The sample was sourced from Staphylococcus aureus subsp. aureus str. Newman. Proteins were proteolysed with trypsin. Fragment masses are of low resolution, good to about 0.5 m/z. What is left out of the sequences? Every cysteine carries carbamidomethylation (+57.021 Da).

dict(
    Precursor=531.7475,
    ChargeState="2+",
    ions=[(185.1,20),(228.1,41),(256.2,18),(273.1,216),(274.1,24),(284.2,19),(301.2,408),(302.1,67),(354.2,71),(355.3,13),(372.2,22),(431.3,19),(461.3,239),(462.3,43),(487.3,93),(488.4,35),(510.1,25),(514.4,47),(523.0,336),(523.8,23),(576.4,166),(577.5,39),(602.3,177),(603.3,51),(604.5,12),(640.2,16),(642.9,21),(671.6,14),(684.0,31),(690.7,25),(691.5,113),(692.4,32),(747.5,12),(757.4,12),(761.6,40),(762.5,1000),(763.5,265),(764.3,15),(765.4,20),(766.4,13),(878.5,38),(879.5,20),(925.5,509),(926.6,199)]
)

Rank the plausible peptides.
HYADDYLR(+10.01)
Estimated confidence: confident

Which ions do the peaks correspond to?
461.3 y3; 576.4 y4; 691.5 y5; 762.5 y6; 925.5 y7; 301.2 b2; 372.2 b3; 487.3 b4; 602.3 b5; 765.4 b6; 878.5 b7; 354.2 b3-H2O; 273.1 a2; 523.0 p-H2O²⁺; 355.3 b3-H2O iso1; 462.3 y3 iso1; 488.4 b4 iso1; 577.5 y4 iso1; 603.3 b5 iso1; 692.4 y5 iso1; 763.5 y6 iso1; 766.4 b6 iso1; 879.5 b7 iso1; 926.6 y7 iso1